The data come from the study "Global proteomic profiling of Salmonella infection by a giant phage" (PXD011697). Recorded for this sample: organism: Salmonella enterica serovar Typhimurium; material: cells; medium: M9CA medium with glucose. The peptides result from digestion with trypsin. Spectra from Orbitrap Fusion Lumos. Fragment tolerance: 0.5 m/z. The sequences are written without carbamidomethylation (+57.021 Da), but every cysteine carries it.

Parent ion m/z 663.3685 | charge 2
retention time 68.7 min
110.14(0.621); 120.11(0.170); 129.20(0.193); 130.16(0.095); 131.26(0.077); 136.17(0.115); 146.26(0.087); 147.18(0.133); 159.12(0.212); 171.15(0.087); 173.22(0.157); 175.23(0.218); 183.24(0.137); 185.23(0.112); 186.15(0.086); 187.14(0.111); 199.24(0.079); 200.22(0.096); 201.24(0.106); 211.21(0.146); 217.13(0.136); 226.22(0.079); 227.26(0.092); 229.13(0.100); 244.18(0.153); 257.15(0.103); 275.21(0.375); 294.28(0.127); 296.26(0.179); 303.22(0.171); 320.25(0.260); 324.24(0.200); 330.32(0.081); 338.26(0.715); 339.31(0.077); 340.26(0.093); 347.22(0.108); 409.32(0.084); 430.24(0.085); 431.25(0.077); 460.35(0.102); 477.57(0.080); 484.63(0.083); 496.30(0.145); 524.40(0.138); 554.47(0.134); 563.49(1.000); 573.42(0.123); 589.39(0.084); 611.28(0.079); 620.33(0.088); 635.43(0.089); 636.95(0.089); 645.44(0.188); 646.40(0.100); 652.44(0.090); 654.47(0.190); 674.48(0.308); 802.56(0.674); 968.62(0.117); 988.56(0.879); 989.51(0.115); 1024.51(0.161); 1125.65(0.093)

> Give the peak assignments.
m/z 175.23: y1 +R
m/z 347.22: y3 +TA
m/z 460.35: y4 +L
m/z 573.42: y5 +L
m/z 674.48: y6 +T
m/z 802.56: y7 +Q
m/z 988.56: y8 +W
m/z 1125.65: y9 +H
m/z 563.49: y9++
m/z 201.24: b2 +SL
m/z 338.26: b3 +H
m/z 524.40: b4 +W
m/z 652.44: b5 +Q
m/z 183.24: b2-H2O
m/z 320.25: b3-H2O
m/z 635.43: b5-NH3
m/z 173.22: a2
m/z 496.30: a4
m/z 654.47: parent-H2O++
m/z 110.14: H immonium
m/z 159.12: W immonium
m/z 989.51: y8 isotope

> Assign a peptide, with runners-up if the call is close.
1) SLHWQTLLTAR: 0.99

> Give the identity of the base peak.
You are looking at y9++ at m/z 563.49, which corresponds to the last 9 residues (HWQTLLTAR), charge 2+.

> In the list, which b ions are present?
b2, b3, b4 and b5.